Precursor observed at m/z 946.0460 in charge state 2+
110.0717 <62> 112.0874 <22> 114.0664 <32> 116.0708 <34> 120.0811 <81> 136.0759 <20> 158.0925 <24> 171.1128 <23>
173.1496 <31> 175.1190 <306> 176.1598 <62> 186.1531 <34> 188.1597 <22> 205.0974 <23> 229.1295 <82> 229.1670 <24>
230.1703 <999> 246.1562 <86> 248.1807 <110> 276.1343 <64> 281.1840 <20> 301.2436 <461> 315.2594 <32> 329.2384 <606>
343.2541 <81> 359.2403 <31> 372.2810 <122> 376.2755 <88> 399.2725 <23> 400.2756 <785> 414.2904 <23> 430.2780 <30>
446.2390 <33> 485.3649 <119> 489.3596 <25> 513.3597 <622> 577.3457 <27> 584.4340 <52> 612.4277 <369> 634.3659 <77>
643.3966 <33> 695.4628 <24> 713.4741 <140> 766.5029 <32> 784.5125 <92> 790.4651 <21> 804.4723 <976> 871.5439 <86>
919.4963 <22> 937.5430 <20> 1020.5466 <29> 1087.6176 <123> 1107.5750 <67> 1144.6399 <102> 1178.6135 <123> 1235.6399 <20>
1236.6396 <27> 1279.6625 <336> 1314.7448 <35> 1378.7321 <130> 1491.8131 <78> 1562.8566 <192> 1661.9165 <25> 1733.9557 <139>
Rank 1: [TMT6plex]-VALVTASTDGIGFAIAR
Probability: 99%
Mods: a TMT 6/10/11-plex tag on the N-terminus
Elemental formula: C82[13C]4H144N21[15N]O25
Monoisotopic mass: 1890.0778 Da
Matched intensity: 88%
Backbone bonds with an ion: 16 of 16
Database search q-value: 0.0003
Protein: Dehydrogenase/reductase SDR family member 4 (Dhrs4, Q99LB2)
Residues: 35-51
Taxon: Mus musculus
Order not fixed by the main ion series: none
Fragment matches:
175.12 y1
246.16 y2
359.24 y3
430.28 y4
577.35 y5
634.37 y6
804.47 y8
919.50 y9
1020.55 y10
1107.58 y11
1178.61 y12
1279.66 y13
1378.73 y14
1491.81 y15
1562.86 y16
329.24 b1
400.28 b2
513.36 b3
612.43 b4
713.47 b5
784.51 b6
871.54 b7
1087.62 b9
1144.64 b10
1314.74 b12
158.09 y1-NH3
229.13 y2-NH3
695.46 b5-H2O
766.50 b6-H2O
301.24 a1
372.28 a2
485.36 a3
584.43 a4
171.11 int. GI
205.10 int. GF
276.13 int. GFA
112.09 imm. R-NH3
120.08 imm. F
230.17 tag ion

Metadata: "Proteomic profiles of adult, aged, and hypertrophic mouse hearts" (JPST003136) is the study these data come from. The sample under study is from Mus musculus. Recorded for this sample: strain: C57BL/6J; material: heart left ventricle. The proteins underwent trypsin digestion. Peptides were fragmented with HCD and the spectra were recorded on Q Exactive.